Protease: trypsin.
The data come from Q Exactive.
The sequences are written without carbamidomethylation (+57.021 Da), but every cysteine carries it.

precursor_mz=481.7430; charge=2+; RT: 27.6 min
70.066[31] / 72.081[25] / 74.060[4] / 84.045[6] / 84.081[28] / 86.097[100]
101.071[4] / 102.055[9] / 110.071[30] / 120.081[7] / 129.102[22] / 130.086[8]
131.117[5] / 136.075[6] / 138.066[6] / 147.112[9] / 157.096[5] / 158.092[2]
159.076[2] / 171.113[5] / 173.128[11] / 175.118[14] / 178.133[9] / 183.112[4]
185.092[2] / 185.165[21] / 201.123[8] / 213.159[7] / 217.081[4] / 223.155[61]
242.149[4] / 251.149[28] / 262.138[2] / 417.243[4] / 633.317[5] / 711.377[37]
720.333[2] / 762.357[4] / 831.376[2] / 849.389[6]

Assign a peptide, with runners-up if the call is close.
1) LSETDIER	99%

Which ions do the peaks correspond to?
86.097 → L/I immonium
175.118 → y1
173.128 → a2
102.055 → E immonium
201.123 → b2
849.389 → y7
84.045 → E-H2O immonium
633.317 → y5
762.357 → y6
417.243 → y3
183.112 → b2-H2O
74.060 → T immonium
158.092 → y1-NH3
831.376 → y7-H2O

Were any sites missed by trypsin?
None were missed.

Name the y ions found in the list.
y1, y3, y5, y6 and y7.

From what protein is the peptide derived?
Molecular chaperone DnaK (PANT1444_LOCUS8561, A0A7S0EIE2), residues 71 to 78.